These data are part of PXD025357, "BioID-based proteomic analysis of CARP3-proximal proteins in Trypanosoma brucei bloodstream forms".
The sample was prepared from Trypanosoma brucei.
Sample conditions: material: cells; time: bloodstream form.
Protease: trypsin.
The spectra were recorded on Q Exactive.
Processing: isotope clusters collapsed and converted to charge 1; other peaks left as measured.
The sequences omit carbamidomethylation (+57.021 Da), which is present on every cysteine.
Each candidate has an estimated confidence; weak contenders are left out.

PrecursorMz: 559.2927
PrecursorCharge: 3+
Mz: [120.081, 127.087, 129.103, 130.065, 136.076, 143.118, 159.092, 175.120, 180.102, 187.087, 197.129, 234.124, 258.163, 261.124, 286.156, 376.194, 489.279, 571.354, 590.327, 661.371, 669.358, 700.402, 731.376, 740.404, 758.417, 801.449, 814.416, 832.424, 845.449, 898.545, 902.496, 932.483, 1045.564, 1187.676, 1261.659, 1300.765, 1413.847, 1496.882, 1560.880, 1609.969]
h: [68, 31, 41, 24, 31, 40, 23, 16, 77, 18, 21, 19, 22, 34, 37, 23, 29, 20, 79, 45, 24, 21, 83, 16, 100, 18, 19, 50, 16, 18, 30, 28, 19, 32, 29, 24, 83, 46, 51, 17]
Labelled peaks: 700.402 is y7; 801.449 is y8; 902.496 is y9; 129.103 is y1-H2O; 234.124 is a2; 120.081 is immonium F
Candidates, best first:
1) NFDGQVITTGTNPLAK - 60%